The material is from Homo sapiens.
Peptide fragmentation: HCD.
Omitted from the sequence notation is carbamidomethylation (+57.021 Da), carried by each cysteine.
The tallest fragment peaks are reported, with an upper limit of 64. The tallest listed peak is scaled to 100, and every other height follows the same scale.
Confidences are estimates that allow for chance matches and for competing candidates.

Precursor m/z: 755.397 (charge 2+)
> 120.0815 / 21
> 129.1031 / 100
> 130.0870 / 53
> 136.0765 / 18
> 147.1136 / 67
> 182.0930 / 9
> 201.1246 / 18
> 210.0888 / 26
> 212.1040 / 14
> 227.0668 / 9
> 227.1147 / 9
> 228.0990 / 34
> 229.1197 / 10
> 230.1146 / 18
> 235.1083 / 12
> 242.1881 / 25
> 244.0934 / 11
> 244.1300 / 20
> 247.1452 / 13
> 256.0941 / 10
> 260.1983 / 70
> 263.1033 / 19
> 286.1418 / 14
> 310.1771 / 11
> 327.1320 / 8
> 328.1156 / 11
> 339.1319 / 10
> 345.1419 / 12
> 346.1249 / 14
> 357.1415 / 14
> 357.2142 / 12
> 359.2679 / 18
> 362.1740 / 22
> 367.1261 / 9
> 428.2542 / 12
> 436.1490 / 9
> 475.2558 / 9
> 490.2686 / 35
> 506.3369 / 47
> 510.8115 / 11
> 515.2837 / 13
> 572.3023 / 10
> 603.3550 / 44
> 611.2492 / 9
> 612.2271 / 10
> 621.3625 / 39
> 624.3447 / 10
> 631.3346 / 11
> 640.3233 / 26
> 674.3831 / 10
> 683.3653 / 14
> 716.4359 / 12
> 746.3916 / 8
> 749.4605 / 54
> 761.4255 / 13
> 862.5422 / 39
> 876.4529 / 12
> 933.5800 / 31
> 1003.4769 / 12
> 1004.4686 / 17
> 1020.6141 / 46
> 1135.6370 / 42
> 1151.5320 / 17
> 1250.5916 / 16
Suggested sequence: GSTQ[Deamidated]DSAIKDFVLK [almost certain, 99%]
Monoisotopic mass: 1508.7722 Da | Bonds covered: 11 of 13 | Neutral mass: 1508.779 Da
Peak labels:
Imm-F 120.0815
y1-H2O 129.1031
y1-NH3 130.0870
y1 147.1136
b3-H2O 228.0990
internal DF-CO 235.1083
y2-H2O 242.1881
internal KD 244.1300
internal FV 247.1452
y2 260.1983
internal DF 263.1033
internal TQ[Deamidated]D-H2O 328.1156
internal TQ[Deamidated]D 346.1249
b4-H2O 357.1415
internal IKD 357.2142
y3 359.2679
internal DFV 362.1740
internal AIKD 428.2542
internal DFVL 475.2558
internal KDFV 490.2686
y4 506.3369
y9++ 510.8115
y5-H2O 603.3550
y5 621.3625
y12++ 683.3653
precursor-H2O++ 746.3916
y6 749.4605
y7 862.5422
y8 933.5800
b10 1004.4686
y9 1020.6141
y10 1135.6370
b11 1151.5320
b12 1250.5916